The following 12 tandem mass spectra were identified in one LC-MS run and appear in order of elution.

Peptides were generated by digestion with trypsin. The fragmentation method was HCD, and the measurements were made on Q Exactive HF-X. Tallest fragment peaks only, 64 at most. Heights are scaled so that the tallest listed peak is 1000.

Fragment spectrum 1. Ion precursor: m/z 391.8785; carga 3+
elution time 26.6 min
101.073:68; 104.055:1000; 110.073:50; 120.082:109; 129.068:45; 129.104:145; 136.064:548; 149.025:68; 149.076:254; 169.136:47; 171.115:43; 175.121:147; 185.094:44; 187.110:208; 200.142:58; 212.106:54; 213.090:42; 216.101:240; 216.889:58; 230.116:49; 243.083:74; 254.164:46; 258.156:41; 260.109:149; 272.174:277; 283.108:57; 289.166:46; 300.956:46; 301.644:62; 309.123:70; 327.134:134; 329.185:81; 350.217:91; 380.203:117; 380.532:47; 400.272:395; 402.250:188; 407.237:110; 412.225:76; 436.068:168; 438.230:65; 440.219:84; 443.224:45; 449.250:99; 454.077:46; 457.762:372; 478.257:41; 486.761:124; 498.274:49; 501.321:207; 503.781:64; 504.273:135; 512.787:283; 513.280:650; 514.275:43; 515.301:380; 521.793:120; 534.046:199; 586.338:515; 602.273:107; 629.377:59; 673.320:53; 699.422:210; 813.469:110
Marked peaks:
101.073  Q immonium
104.055  M immonium
175.121  y1
212.106  int(QT-H2O)
216.101  int(TN)
230.116  int(QT)
243.083  b2-NH3
258.156  y4++
260.109  b2
272.174  y2
329.185  int(TNL)
350.217  y6++
400.272  y3
407.237  y7++
412.225  int(ADKP)
449.250  y8-NH3++
457.762  y8++
498.274  y4-NH3
512.787  y9-H2O++
513.280  y9-NH3++
515.301  y4
521.793  y9++
586.338  y5
699.422  y6
813.469  y7
Call: MQTNLADKPR 99%
Calculated monoisotopic mass: 1172.5972 Da
Bond coverage: 9 of 9
Order not fixed by the main ion series: none
Looks chimeric with: RPGSM[Oxidation]GAVINR (3+, m/z 391.88): b2 254.164, y2 289.166, y3 402.250, y4 501.321, y6 629.377, b7 673.320

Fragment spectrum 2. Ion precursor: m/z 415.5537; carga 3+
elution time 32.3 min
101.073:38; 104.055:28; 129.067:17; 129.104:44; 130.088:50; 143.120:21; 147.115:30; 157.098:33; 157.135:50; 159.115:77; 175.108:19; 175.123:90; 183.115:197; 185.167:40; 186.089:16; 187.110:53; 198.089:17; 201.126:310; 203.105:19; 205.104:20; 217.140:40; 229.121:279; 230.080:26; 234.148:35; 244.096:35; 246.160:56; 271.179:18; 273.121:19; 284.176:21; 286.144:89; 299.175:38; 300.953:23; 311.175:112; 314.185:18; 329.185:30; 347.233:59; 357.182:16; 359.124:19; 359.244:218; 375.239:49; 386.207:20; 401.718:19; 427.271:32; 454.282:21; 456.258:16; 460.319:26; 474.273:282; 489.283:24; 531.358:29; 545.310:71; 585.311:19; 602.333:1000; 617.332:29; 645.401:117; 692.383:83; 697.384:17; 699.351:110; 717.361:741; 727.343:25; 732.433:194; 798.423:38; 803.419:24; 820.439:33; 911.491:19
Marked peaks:
104.055  M immonium
129.104  y1-H2O
130.088  y1-NH3
147.115  y1
175.108  a2
203.105  b2
284.176  y2
454.282  y4
456.258  y8++
798.423  y7
Call: TTMLTNEGIHK 90%
Calculated monoisotopic mass: 1243.6231 Da
Bond coverage: 6 of 10
Order not fixed by the main ion series: T5-E7, G8-I9

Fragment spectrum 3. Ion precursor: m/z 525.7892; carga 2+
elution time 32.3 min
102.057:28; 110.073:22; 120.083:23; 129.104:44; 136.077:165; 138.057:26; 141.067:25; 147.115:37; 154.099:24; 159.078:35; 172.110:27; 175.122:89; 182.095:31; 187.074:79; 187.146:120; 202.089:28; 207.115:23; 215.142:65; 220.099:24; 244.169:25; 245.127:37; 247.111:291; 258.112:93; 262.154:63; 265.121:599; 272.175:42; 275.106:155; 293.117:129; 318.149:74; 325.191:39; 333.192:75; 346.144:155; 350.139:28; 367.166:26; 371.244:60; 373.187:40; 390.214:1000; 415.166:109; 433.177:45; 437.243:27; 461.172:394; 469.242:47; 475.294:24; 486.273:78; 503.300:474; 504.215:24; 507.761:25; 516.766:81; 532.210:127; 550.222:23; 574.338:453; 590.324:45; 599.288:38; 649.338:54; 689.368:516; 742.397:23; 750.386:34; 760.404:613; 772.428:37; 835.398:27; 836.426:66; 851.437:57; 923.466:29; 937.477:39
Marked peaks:
129.104  y1-H2O
147.115  y1
187.146  a2
215.142  b2
437.243  y8-CH4SO++
469.242  y8++
475.294  y4
590.324  y5
772.428  y7-CH4SO
836.426  y7
937.477  y8
Call: ITM[Oxidation]VDSLQK 90%
Calculated monoisotopic mass: 1049.5427 Da
Bond coverage: 5 of 8
Order not fixed by the main ion series: M3-V4, S6-Q8
Looks chimeric with: EYADAIGASR (2+, m/z 526.76): y1 175.122, y2 262.154, b2 293.117, y3 333.192, y4 390.214, y5 503.300, b5 550.222, y6 574.338, y7 689.368, y8 760.404, y9 923.466

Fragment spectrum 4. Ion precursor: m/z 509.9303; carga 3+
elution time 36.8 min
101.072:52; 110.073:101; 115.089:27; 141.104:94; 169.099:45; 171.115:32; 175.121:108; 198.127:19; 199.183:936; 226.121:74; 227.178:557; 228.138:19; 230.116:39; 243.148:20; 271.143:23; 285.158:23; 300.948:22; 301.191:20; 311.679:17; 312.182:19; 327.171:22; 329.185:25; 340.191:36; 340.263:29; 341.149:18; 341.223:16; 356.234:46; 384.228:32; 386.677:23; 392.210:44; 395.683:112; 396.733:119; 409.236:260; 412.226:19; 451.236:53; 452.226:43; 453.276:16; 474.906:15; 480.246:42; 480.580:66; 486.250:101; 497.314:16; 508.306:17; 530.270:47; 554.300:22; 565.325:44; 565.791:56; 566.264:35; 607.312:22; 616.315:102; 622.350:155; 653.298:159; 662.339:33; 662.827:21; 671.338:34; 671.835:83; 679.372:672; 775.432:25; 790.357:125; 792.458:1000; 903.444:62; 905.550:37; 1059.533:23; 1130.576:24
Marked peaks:
101.072  Q immonium
110.073  H immonium
141.104  a2
169.099  b2
175.121  y1
226.121  y3++
228.138  int(AGV)
230.116  int(TAG)
327.171  int(PQT)
329.185  int(TAGV)
341.223  int(AGVI)
386.677  y6-H2O++
395.683  y6++
451.236  y3
452.226  y7++
486.250  y13+++
530.270  y9++
554.300  int(PQTAGV)
565.791  y10++
566.264  y4
607.312  y11-H2O++
616.315  y11++
653.298  y5
671.338  y12-H2O++
671.835  y12-NH3++
790.357  y6
903.444  y7
1059.533  y9
1130.576  y10
Call: APQTAGVIHSDFER 99%
Calculated monoisotopic mass: 1526.7478 Da
Bond coverage: 11 of 13
Order not fixed by the main ion series: G6-V7, F12-E13

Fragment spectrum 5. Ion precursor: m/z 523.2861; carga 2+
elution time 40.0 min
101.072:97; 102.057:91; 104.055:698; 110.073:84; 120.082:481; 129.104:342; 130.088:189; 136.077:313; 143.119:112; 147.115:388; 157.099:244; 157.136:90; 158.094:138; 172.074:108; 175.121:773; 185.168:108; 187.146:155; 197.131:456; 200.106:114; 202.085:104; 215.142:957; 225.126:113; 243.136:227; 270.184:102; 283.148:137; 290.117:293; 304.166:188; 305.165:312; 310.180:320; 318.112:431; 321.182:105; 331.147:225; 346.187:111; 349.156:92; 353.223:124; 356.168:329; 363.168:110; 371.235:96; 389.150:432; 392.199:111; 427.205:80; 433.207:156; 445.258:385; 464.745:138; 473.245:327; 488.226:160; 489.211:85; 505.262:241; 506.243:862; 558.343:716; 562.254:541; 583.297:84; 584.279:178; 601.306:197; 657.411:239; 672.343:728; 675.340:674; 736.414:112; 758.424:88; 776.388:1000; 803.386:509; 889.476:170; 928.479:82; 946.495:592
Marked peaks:
102.057  E immonium
129.104  a2
157.099  b2
158.094  y1-NH3
175.121  y1
270.184  b3
304.166  y2
353.223  b4-H2O
371.235  b4
433.207  y3
464.745  y8-H2O++
562.254  y4
675.340  y5
776.388  y6
889.476  y7
928.479  y8-H2O
946.495  y8
Call: VGLTIEEER 99%
Calculated monoisotopic mass: 1044.5451 Da
Bond coverage: 8 of 8
Order not fixed by the main ion series: none

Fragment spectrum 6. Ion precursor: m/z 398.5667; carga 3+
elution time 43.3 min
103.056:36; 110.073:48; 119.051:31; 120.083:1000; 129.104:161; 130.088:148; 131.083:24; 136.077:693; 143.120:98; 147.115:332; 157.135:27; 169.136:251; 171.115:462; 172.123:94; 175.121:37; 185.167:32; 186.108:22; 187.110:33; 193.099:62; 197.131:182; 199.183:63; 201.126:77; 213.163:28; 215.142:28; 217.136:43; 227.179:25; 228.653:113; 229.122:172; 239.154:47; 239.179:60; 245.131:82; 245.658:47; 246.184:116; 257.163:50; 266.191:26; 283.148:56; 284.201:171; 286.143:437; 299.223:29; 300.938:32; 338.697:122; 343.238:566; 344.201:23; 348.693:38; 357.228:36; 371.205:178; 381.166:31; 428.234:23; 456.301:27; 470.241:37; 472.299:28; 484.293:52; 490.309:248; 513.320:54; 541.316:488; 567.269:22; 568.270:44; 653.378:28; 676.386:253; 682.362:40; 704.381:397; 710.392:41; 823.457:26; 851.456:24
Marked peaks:
120.083  F immonium
129.104  y1-H2O
130.088  y1-NH3
136.077  Y immonium
143.120  int(LG-CO)
147.115  y1
169.136  int(PV-CO)
171.115  int(LG)
172.123  y3++
186.108  b3++
197.131  int(PV)
201.126  int(DL-CO)
217.136  int(FP-CO)
229.122  int(DL)
239.154  b2-NH3
245.131  int(FP)
245.658  y4++
246.184  y2
286.143  int(DLG)
343.238  y3
344.201  int(FPV)
371.205  b3
456.301  a4
472.299  y4-H2O
484.293  b4
490.309  y4
513.320  a5
541.316  b5
653.378  y5
676.386  a6
704.381  b6
710.392  y6
823.457  a7
851.456  b7
Call: VRDLGYFPVK 99%
Calculated monoisotopic mass: 1192.6604 Da
Bond coverage: 7 of 9
Order not fixed by the main ion series: V1-D3

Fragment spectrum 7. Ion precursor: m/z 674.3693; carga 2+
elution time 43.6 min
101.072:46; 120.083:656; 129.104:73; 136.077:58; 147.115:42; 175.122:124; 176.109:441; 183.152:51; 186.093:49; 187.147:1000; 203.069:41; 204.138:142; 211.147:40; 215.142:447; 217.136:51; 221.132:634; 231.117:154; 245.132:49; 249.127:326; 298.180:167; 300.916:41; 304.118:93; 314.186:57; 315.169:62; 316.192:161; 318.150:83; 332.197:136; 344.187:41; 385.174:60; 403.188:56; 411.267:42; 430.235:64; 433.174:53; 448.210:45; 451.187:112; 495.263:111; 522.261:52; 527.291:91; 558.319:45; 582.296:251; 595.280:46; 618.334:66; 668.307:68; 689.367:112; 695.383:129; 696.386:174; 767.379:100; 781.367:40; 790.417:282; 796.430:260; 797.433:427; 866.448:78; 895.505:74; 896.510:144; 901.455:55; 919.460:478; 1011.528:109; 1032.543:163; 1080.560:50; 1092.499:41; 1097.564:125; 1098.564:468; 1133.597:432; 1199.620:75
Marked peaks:
175.122  y1
187.147  a2
215.142  b2
298.180  b3-H2O
316.192  b3
344.187  int(TIE)
411.267  b4-H2O
558.319  b5
618.334  y5
689.367  y6
790.417  y7
901.455  y8-H2O
919.460  y8
1032.543  y9
1133.597  y10
Call: TITIETANTLDR 99%
Calculated monoisotopic mass: 1346.7042 Da
Bond coverage: 7 of 11
Order not fixed by the main ion series: T1-I2, N8-D11
Looks chimeric with: FTSDVTLSYQGK (2+, m/z 673.34): y1 147.115, y2 204.138, b2 249.127, y3 332.197, b4 451.187, y4 495.263, y5 582.296, y6 695.383, y7 796.430, y8 895.505, y10 1097.564

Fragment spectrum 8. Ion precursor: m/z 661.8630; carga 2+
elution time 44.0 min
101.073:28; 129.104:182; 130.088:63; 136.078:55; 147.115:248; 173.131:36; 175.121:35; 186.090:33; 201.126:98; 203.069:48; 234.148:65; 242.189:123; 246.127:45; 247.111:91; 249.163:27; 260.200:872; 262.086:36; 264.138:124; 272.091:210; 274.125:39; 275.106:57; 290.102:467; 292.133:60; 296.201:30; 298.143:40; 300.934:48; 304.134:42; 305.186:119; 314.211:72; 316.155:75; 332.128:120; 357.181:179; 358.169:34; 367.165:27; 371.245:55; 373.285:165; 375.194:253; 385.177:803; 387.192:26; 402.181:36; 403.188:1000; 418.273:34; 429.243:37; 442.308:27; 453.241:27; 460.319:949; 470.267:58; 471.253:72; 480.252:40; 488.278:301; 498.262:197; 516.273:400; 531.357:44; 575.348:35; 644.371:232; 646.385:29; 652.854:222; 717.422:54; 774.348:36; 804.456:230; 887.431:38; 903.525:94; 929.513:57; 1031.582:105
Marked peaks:
101.073  a1
129.104  y1-H2O
130.088  y1-NH3
136.078  Y immonium
147.115  y1
234.148  y2
264.138  a2
274.125  b2-H2O
275.106  b2-NH3
292.133  b2
305.186  y3
332.128  b3-NH3
402.181  b4-H2O
418.273  y4
531.357  y5
646.385  y6
652.854  precursor-H2O++
717.422  y7
774.348  b8-H2O
804.456  y8
887.431  b9-H2O
903.525  y9
1031.582  y11
Call: QYGAVSADLIASK 99%
Calculated monoisotopic mass: 1321.6878 Da
Bond coverage: 10 of 12
Order not fixed by the main ion series: Q1-Y2, G3-A4

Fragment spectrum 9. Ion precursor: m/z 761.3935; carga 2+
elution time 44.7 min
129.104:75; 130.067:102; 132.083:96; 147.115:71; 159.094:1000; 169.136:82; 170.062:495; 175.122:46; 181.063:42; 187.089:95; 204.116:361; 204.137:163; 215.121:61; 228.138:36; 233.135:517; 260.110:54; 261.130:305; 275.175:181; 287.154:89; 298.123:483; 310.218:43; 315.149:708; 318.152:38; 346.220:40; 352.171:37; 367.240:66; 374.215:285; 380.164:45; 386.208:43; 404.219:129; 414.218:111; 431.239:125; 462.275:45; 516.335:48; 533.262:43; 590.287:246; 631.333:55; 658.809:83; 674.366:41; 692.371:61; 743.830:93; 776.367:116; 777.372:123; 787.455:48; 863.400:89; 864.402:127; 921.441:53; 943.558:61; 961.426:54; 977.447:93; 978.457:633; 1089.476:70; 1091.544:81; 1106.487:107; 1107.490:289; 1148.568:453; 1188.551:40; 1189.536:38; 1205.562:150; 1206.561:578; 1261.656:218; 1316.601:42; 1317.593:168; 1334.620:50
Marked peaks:
175.122  y1
228.138  int(GIG)
233.135  a2
261.130  b2
310.218  b3-CH4SO
346.220  a3
367.240  b4-CH4SO
374.215  b3
431.239  b4
462.275  y4
631.333  y12++
692.371  y6
921.441  y8
961.426  y9-NH3
978.457  y9
1091.544  y10
1148.568  y11
1261.656  y12
Call: M[Oxidation]IIGIGNDTESISR 99%
Calculated monoisotopic mass: 1520.7505 Da
Bond coverage: 8 of 13
Order not fixed by the main ion series: M1-I2, N7-D8, T9-E10, S11-S13
Looks chimeric with: WQVENSWGEEAGK (2+, m/z 760.35): y1 147.115, y2 204.137, y3 275.175, b2 315.149, y4 404.219, b3 414.218, y5 533.262, y6 590.287, y7 776.367, y8 863.400, y9 977.447, y10 1106.487, y11 1205.562

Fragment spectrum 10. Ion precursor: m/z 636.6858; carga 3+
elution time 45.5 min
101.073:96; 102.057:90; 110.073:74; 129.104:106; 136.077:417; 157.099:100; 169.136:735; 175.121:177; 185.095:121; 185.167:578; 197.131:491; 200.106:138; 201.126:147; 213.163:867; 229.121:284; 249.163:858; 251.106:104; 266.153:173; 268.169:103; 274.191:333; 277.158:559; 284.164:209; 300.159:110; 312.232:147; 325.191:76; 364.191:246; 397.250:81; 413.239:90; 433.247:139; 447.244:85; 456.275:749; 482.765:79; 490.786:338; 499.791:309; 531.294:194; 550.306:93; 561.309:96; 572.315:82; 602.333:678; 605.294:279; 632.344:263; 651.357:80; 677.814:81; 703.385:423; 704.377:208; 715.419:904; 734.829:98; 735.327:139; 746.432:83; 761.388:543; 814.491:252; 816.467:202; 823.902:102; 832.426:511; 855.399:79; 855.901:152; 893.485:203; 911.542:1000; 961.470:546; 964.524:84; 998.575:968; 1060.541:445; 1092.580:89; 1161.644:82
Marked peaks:
101.073  Q immonium
102.057  a1
110.073  H immonium
129.104  y1-H2O
201.126  y2-NH3
433.247  y4
447.244  b8++
482.765  b9++
550.306  b5
561.309  y5
632.344  y6
651.357  b6
703.385  y7
746.432  b7-H2O
816.467  y8
893.485  b8
964.524  b9
1092.580  b10
Call: EIHAVTLEAQLAAQSQAK 90%
Calculated monoisotopic mass: 1907.0112 Da
Bond coverage: 9 of 17
Order not fixed by the main ion series: E1-V5, L7-E8, S15-K18
Looks chimeric with: VLVEAGVSEDVR (2+, m/z 636.85): y1 175.121, b2 213.163, y2 274.191, b3 312.232, y5 605.294, y7 761.388, y8 832.426, y9 961.470, y10 1060.541

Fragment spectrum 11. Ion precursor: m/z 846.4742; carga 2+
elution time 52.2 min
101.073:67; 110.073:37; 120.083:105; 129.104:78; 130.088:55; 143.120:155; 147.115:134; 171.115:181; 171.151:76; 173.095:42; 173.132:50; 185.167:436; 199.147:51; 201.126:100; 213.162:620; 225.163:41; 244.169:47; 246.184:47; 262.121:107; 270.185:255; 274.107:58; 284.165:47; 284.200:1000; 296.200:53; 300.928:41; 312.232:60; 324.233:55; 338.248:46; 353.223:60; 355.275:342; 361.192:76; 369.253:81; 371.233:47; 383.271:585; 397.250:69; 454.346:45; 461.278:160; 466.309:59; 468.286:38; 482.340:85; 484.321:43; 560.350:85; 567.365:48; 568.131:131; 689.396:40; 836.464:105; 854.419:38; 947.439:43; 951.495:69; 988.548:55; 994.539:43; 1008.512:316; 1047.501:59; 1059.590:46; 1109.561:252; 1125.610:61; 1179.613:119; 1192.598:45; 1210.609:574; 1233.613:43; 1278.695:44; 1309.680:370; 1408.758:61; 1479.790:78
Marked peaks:
120.083  F immonium
129.104  y1-H2O
130.088  y1-NH3
143.120  int(VA-CO)
147.115  y1
171.115  int(VA)
171.151  int(VV-CO)
173.132  int(VT-CO)
185.167  a2
199.147  int(VV)
201.126  int(VT)
213.162  b2
246.184  y2
270.185  int(VAV)
274.107  int(TGD)
284.200  b3
355.275  a4
369.253  int(VAVV)
371.233  int(AVVT)
383.271  b4
454.346  a5
461.278  y4
482.340  b5
560.350  y5
689.396  y6
836.464  y7
951.495  y8
1008.512  y9
1109.561  y10
1192.598  y11-H2O
1210.609  y11
1309.680  y12
1408.758  y13
1479.790  y14
Call: LVAVVTTGDFEVNTVK 99%
Calculated monoisotopic mass: 1690.9142 Da
Bond coverage: 13 of 15
Order not fixed by the main ion series: L1-V2, N13-T14

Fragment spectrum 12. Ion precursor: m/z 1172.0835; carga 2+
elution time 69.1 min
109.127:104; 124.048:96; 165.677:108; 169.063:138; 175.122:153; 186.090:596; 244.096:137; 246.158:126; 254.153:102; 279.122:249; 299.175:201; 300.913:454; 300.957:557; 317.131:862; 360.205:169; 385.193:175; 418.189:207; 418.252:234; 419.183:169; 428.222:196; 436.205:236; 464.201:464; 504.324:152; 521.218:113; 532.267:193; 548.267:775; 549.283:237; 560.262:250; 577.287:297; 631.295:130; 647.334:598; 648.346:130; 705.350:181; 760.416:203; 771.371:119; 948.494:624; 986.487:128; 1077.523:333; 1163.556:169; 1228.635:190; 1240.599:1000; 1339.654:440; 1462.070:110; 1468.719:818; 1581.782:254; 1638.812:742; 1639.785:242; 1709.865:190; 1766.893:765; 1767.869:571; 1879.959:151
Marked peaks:
169.063  b2-NH3
175.122  y1
186.090  b2
246.158  y2
279.122  int(MF)
299.175  int(IGAG)
317.131  b3
360.205  y3
436.205  a4
464.201  b4
548.267  y5
560.262  b5-NH3
577.287  b5
647.334  y6
705.350  b7
760.416  y7
948.494  y9
986.487  b10-H2O
1077.523  y10
1163.556  precursor-NH3++
1240.599  y11
1339.654  y12
1468.719  y13
1581.782  y14
1638.812  y15
1709.865  y16
1766.893  y17
1879.959  y18
Call: GQMFIGAGIEVYEGMIVGMNAR 99%
Calculated monoisotopic mass: 2342.1221 Da
Bond coverage: 18 of 21
Order not fixed by the main ion series: G1-Q2, G14-M15, G18-M19